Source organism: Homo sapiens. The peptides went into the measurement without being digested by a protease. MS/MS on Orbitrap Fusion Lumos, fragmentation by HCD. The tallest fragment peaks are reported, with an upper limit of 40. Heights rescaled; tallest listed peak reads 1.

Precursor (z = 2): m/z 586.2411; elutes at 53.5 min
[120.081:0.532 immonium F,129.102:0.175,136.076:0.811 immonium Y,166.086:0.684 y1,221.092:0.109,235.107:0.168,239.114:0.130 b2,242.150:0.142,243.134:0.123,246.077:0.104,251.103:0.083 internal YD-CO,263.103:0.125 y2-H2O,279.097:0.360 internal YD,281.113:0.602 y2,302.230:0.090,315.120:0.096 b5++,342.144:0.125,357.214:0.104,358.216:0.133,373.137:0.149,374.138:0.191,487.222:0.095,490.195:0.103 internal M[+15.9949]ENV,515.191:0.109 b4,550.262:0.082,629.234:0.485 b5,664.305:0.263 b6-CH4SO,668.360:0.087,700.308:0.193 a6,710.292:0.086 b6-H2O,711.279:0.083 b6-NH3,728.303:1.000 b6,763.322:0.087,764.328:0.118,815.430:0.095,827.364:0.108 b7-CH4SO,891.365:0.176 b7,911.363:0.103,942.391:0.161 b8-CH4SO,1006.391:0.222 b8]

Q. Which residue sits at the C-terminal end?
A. Residue: phenylalanine (F).

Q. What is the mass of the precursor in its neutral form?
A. 1170.468 Da, from (m/z − 1.00728) × 2.

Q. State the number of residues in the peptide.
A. 9 residues in total.

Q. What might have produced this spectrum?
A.
- THM[+15.9949]ENVYDF 99%

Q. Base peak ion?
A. The signal at m/z 728.303 corresponds to b6, namely the first 6 residues (THMENV), charge 1+.